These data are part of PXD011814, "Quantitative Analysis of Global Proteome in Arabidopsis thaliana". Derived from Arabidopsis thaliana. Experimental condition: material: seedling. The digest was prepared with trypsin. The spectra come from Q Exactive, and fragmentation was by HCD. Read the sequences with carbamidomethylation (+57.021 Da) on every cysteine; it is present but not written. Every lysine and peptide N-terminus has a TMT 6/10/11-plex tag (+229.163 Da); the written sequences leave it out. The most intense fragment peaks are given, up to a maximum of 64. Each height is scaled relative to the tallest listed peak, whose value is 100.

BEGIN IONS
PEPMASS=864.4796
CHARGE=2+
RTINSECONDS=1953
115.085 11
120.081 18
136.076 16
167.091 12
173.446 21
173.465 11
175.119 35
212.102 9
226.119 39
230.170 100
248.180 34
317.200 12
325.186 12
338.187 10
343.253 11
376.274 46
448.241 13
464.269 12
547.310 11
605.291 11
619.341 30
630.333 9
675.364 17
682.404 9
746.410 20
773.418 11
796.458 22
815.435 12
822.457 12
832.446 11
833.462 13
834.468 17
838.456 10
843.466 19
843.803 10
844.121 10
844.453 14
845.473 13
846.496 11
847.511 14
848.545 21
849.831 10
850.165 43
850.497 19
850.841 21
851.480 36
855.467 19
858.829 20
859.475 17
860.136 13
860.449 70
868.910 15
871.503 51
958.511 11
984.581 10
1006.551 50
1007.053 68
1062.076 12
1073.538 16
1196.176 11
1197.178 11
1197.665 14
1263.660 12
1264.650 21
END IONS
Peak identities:
m/z 120.08: imm. F
m/z 136.08: imm. Y
m/z 230.17: tag ion
m/z 376.27: y1
m/z 605.29: b3
m/z 815.44: b5
m/z 855.47: precursor-H2O++
Peptide: NTCPLYNFLK
Estimated confidence: 0.90
Modified residues: only the fixed ones
Formula: C74[13C]8H128N16[15N]2O20S
Theoretical neutral mass: 1726.9482 Da
Error: -2.1 ppm
Bond coverage: 3 of 9
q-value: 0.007
Precursor neutral mass: 1726.945 Da